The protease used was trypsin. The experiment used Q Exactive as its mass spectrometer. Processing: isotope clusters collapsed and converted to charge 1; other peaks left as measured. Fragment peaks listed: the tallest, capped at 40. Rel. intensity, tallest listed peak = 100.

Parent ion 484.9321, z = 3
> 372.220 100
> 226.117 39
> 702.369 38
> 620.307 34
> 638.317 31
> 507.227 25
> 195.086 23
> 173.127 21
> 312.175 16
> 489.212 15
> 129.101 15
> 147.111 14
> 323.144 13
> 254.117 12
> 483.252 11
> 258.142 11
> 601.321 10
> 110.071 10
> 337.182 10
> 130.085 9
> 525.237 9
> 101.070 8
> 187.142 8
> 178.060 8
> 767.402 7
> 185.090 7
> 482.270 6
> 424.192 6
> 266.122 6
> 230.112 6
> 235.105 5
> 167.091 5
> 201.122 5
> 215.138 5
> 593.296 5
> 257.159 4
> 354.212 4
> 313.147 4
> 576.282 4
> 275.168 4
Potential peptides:
#1 GHQTTLITTQPQK [99%]
Modified residues: none
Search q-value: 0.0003
Order not shown by the fragments: G1-H2, T9-Q10
Marked peaks: 101.07 is imm Q, 110.07 is imm H, 129.10 is y1-H2O, 130.09 is y1-NH3, 147.11 is y1, 167.09 is a2, 187.14 is int TL-CO, 195.09 is b2, 215.14 is int TL, 226.12 is int QP, 230.11 is int QT, 254.12 is b5-H2O 2+, 257.16 is y2-H2O, 258.14 is y2-NH3, 266.12 is int HQ, 275.17 is y2, 323.14 is b3, 354.21 is y3-H2O, 372.22 is y3, 424.19 is b4, 482.27 is y4-H2O, 483.25 is y4-NH3, 507.23 is b5-H2O, 525.24 is b5, 601.32 is y5, 620.31 is b6-H2O, 638.32 is b6, 702.37 is y6